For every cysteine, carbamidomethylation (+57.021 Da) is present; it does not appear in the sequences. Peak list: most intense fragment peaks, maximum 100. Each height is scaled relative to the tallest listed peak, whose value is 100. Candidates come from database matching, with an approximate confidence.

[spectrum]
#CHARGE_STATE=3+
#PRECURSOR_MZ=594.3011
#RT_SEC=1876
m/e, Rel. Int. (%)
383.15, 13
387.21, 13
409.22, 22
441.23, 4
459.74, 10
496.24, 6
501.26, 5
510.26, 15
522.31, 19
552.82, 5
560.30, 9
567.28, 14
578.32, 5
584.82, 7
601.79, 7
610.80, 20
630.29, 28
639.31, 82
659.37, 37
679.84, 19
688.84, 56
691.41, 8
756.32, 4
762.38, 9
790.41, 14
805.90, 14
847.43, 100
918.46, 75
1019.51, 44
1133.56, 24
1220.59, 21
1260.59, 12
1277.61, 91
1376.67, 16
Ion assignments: 387.21 = b4-H2O, 409.22 = y3, 459.74 = y8^2, 501.26 = y9-H2O^2, 510.26 = y9^2, 522.31 = y4, 567.28 = y10^2, 601.79 = y11-H2O^2, 610.80 = y11^2, 630.29 = b13^2, 639.31 = y12^2, 659.37 = y5, 679.84 = y13-H2O^2, 688.84 = y13^2, 762.38 = b8, 790.41 = y6, 805.90 = y15^2, 847.43 = y7, 918.46 = y8, 1019.51 = y9, 1133.56 = y10, 1220.59 = y11, 1260.59 = y12-NH3, 1277.61 = y12, 1376.67 = y13
Top hit: AVSFVGSNTAGMHIYAR [99%]
Elemental formula: C78H121N23O23S; Explained intensity: 93%; Observed mass: 1779.881 Da; Order not shown by the fragments: A1-V2, S3-F4, Y15-R17

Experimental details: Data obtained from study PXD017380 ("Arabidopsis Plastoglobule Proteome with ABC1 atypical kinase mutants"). This one is from Arabidopsis thaliana. Conditions of this sample: strain: Col-0; time: 2.5 weeks growth; medium: soil, 16 hour photoperiod. Proteolysis: trypsin. Instrument = Q Exactive.